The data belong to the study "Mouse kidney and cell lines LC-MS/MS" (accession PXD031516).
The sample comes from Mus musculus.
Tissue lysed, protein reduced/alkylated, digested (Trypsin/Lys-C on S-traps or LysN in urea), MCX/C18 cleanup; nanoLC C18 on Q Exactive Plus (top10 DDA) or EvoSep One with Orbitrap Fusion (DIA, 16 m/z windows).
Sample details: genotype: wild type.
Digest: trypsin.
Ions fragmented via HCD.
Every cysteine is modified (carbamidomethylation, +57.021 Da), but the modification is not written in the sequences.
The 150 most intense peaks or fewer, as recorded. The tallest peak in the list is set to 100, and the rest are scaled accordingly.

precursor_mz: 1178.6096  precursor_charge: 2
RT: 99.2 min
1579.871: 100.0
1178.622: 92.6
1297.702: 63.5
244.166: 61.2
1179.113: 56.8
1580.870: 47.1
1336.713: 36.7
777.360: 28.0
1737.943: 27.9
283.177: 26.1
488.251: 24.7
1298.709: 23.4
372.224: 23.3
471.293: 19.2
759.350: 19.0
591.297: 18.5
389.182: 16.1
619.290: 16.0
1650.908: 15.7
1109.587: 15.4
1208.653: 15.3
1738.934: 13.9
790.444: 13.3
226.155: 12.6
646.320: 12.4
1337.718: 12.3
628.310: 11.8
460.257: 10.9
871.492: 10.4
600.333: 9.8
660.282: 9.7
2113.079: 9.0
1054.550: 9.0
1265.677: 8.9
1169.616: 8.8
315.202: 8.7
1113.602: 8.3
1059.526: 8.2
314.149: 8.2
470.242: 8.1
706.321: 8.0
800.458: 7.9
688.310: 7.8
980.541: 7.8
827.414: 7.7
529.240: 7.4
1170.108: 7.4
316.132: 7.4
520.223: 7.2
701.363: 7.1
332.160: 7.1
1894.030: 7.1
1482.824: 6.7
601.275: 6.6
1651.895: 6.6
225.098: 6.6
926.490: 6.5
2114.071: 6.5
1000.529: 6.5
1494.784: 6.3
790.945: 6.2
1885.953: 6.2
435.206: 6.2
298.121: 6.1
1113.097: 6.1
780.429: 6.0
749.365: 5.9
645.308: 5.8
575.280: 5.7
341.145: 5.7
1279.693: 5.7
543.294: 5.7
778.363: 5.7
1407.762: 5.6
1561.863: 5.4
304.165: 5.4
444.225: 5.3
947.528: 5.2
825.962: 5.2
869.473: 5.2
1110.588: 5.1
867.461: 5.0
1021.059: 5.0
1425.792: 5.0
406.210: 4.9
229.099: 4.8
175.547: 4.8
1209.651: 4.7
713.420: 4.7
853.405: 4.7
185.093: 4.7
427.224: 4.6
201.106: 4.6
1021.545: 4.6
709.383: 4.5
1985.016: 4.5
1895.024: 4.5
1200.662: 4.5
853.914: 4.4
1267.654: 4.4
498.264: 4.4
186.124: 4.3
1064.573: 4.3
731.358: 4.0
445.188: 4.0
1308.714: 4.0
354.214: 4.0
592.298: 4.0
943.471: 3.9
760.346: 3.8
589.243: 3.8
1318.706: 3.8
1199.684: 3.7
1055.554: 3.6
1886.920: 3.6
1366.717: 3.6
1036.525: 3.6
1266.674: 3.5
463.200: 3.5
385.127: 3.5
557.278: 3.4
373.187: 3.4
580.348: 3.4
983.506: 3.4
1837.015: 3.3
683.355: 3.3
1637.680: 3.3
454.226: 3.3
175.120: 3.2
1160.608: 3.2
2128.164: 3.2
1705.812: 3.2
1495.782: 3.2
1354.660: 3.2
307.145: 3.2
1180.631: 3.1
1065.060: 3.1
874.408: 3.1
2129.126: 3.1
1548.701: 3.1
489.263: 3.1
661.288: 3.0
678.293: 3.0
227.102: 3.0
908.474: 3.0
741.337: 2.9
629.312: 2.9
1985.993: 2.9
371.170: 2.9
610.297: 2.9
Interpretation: MPSFGVSAPGKPSLEASLEVGAPK, 0.90
Chemical formula: C105H170N26O33S
Monoisotopic mass: 2355.2144 Da
Precursor mass error: -4.2 ppm
Explained intensity: 68%
Backbone bonds with an ion: 21 of 23
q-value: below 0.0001
Stretches of unproven order: S13-L14, P23-K24
Fragment assignments:
  185.093 internal PS
  186.124 internal GK
  201.106 a2
  226.155 y2-H2O
  229.099 b2
  244.166 y2
  283.177 internal PGK
  298.121 b3-H2O
  304.165 internal FGV
  314.149 internal PSF-H2O
  315.202 y3
  316.132 b3
  332.160 internal PSF
  354.214 y4-H2O
  372.224 y4
  389.182 internal PSFG
  435.206 a4
  445.188 b4-H2O
  463.200 b4
  471.293 y5
  488.251 internal PSFGV
  520.223 b5
  575.280 internal PSFGVS
  580.348 internal PGKPSL
  591.297 a6
  592.298 a6 isotope
  600.333 y6
  601.275 b6-H2O
  619.290 b6
  688.310 b7-H2O
  706.321 b7
  713.420 y7
  749.365 a8
  759.350 b8-H2O
  760.346 b8-H2O isotope
  777.360 b8
  778.363 b8 isotope
  790.444 y16 2+
  790.945 y16 2+ isotope
  800.458 y8
  825.962 y17 2+
  869.473 y18 2+
  871.492 y9
  874.408 b9
  943.471 b19 2+
  947.528 y20 2+
  983.506 y10-NH3
  1000.529 y10
  1021.059 y21 2+
  1059.526 b11
  1064.573 y22 2+
  1113.097 y23 2+
  1113.602 y23 2+ isotope
  1169.616 p-H2O 2+
  1170.108 p-H2O 2+ isotope
  1178.622 p 2+
  1200.662 y12
  1279.693 y13-H2O
  1297.702 y13
  1298.709 y13 isotope
  1407.762 y14-H2O
  1425.792 y14
  1482.824 y15
  1561.863 y16-H2O
  1579.871 y16
  1580.870 y16 isotope
  1650.908 y17
  1737.943 y18
  1738.934 y18 isotope
  1837.015 y19
  1885.953 b19
  1894.030 y20
  1895.024 y20 isotope
  1985.016 b20
  2113.079 b22
  2114.071 b22 isotope
  2128.164 y22